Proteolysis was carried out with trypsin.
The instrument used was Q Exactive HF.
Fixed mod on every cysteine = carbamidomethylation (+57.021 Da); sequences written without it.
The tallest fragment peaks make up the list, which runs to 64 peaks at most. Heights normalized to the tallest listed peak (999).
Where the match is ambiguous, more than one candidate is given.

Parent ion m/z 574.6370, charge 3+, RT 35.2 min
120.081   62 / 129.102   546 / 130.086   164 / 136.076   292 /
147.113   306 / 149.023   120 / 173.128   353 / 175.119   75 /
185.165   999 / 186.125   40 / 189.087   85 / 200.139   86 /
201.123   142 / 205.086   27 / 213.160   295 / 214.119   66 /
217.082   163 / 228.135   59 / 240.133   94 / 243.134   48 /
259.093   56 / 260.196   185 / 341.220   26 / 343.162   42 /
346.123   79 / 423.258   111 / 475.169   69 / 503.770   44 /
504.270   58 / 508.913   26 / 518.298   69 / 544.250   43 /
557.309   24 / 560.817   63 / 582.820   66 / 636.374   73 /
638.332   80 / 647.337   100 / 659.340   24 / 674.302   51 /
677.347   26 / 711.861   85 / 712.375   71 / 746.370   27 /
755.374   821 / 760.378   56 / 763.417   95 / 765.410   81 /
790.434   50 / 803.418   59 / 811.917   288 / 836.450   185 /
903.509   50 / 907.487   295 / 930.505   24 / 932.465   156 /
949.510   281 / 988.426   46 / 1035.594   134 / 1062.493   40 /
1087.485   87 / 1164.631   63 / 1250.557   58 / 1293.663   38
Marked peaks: 147.113: y1 +K, 260.196: y2 +I, 423.258: y3 +Y, 636.374: y5 +NV, 765.410: y6 +E, 836.450: y7 +A, 907.487: y8 +A, 1035.594: y9 +K, 518.298: y9^2+, 1164.631: y10 +E, 582.820: y10^2+, 1293.663: y11 +E, 647.337: y11^2+, 711.861: y12^2+ +E, 755.374: y13^2+ +S, 811.917: y14^2+ +L, 213.160: b2 +VL, 129.102: y1-18, 130.086: y1-17, 638.332: y11-18^2+, 746.370: y13-18^2+, 803.418: y14-17^2+, 185.165: a2, 173.128: internal LS-28, 186.125: internal NV-28, 189.087: internal SE-28, 200.139: internal KA, 201.123: internal LS, 214.119: internal NV, 217.082: internal SE, 259.093: internal EE, 343.162: internal ENV, 346.123: internal SEE, 475.169: internal SEEE, 136.076: Imm-Y
Best candidate: VLSEEEKAAENVYIK (firm, 99%)
Precursor mass error: +0.5 ppm; Bonds covered: 13 of 14; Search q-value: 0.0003; Precursor neutral mass: 1720.889 Da